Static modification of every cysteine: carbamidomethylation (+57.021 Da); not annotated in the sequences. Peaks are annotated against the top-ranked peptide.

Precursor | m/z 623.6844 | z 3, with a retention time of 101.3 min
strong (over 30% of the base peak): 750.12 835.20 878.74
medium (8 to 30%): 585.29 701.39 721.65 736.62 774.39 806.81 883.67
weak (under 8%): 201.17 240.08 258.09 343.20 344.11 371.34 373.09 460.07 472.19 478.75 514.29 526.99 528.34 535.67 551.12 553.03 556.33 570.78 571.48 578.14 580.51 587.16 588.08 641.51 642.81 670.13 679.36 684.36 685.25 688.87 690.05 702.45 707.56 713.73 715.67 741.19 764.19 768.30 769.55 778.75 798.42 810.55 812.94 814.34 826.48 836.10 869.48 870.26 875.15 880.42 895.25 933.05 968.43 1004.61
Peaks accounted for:
814.34: y7
641.51: y11^2
721.65: y12^2
750.12: y13^2
806.81: y14^2
835.20: y15^2
878.74: y16^2
201.17: b2
258.09: b3
478.75: b9^2
528.34: b10^2
585.29: y10^2 or b11^2
701.39: y6 or b7
Matches:
- ISGIGCIVRVLNSRPDL 99%
Modifications: only the fixed ones; Matched intensity: 67%; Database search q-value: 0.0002; Protein: Actin-related protein 2/3 complex subunit 5 (arc5, Q10316); Location: 136-152; Protein's organism: Schizosaccharomyces pombe

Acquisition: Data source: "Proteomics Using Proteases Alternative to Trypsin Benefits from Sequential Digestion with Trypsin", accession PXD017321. The sample material stems from Schizosaccharomyces pombe OY26. Sample details: strain: oy26; material: whole cell lysate; extract: in-gel digest with GluC. Cleavage enzyme: Glu-C. Mass spectrometer LTQ Orbitrap Elite, fragmentation CID. Fragment m/z values are accurate only to about 0.5.